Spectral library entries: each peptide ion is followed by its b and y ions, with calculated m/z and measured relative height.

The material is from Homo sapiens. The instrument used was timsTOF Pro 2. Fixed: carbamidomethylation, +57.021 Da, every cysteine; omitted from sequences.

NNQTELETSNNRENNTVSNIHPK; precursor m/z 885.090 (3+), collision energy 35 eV
{244.166, 39} [y(2)]
{357.152, 574} [b(3)]
{587.242, 83} [b(5)]
{829.369, 999} [b(7)]
{862.427, 39} [y(15)++]
{879.885, 377} [b(15)++]
{912.951, 390} [y(16)++]
{1149.059, 254} [y(20)++]
{1205.552, 320} [b(21)++]

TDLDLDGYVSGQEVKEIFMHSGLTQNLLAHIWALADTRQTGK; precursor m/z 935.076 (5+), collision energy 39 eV
{217.082, 999} [b(2)]
{305.182, 475} [y(3)]
{330.166, 876} [b(3)]
{345.698, 542} [y(6)++]
{433.241, 130} [y(4)]
{445.193, 820} [b(4)]
{558.277, 530} [b(5)]
{623.831, 444} [y(11)++]
{673.304, 715} [b(6)]
{680.373, 611} [y(12)++]
{690.389, 290} [y(6)]
{840.963, 759} [y(15)++]
{876.453, 555} [y(8)]
{897.505, 604} [y(16)++]
{954.526, 512} [y(17)++]
{989.537, 450} [y(9)]
{1125.621, 55} [y(20)++]
{1154.132, 500} [y(21)++]
{1246.654, 271} [y(11)]
{1359.738, 555} [y(12)]

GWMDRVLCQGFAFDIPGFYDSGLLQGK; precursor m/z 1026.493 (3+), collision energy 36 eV
{332.193, 515} [y(3)]
{445.277, 235} [y(4)]
{558.361, 457} [y(5)]
{602.273, 311} [b(10)++]
{615.382, 484} [y(6)]
{641.327, 555} [y(12)++]
{675.808, 493} [b(11)++]
{697.869, 324} [y(13)++]
{702.414, 373} [y(7)]
{711.326, 235} [b(12)++]
{784.860, 515} [b(13)++]
{817.441, 235} [y(8)]
{828.917, 346} [y(15)++]
{842.374, 688} [b(14)++]
{858.429, 484} [b(7)]
{898.916, 999} [b(15)++]
{947.442, 364} [b(16)++]
{975.953, 138} [b(17)++]
{980.505, 280} [y(9)]
{1131.019, 49} [b(19)++]
{1188.532, 444} [b(20)++]
{1203.540, 164} [b(10)]
{1260.559, 338} [b(22)++]
{1281.647, 226} [y(12)]
{1350.608, 244} [b(11)]
{1568.714, 155} [b(13)]
{1656.827, 40} [y(15)]

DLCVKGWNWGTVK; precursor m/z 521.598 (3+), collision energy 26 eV
{389.149, 425} [b(3)]
{404.250, 420} [y(4)]
{430.210, 622} [b(7)++]
{538.288, 569} [y(9)++]
{587.822, 540} [y(10)++]
{590.330, 714} [y(5)]
{667.837, 999} [y(11)++]
{673.334, 545} [b(6)]
{704.373, 396} [y(6)]
{708.840, 275} [b(12)++]
{724.379, 43} [y(12)++]
{859.413, 241} [b(7)]
{947.473, 362} [y(8)]
{973.456, 304} [b(8)]
{1075.568, 212} [y(9)]

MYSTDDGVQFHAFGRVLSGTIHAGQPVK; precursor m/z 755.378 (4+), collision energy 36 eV
{295.111, 654} [b(2)]
{343.234, 666} [y(3)]
{382.143, 584} [b(3)]
{475.775, 53} [y(9)++]
{528.314, 748} [y(5)]
{598.218, 549} [b(5)]
{599.351, 304} [y(6)]
{736.410, 321} [y(7)]
{760.439, 608} [y(15)++]
{833.973, 999} [y(16)++]
{849.494, 479} [y(8)]
{869.335, 216} [b(8)]
{869.492, 579} [y(17)++]
{938.021, 689} [y(18)++]
{962.954, 210} [b(17)++]
{1011.555, 695} [y(19)++]
{1075.584, 438} [y(20)++]
{1085.505, 321} [b(20)++]
{1094.595, 58} [y(11)]
{1207.679, 327} [y(12)]
{1211.143, 508} [y(23)++]
{1306.748, 590} [y(13)]

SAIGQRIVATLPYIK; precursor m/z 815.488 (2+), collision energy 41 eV
{520.313, 862} [y(4)]
{633.397, 999} [y(5)]
{734.445, 904} [y(6)]
{825.494, 547} [b(8)]
{896.531, 789} [b(9)]
{904.550, 652} [y(8)]
{997.579, 347} [b(10)]
{1017.634, 778} [y(9)]
{1110.663, 862} [b(11)]
{1358.815, 820} [y(12)]
{1370.779, 789} [b(13)]

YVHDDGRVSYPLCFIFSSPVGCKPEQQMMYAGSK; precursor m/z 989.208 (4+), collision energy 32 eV
{291.166, 481} [y(3)]
{515.241, 912} [b(9)++]
{596.773, 729} [b(10)++]
{630.252, 598} [b(5)]
{701.841, 984} [b(12)++]
{781.856, 423} [b(13)++]
{905.918, 357} [y(16)++]
{911.933, 613} [b(15)++]
{949.434, 817} [y(17)++]
{992.950, 80} [y(18)++]
{1028.983, 460} [b(17)++]
{1029.475, 962} [b(9)]
{1066.484, 999} [y(19)++]
{1072.499, 139} [b(18)++]
{1192.538, 539} [b(10)]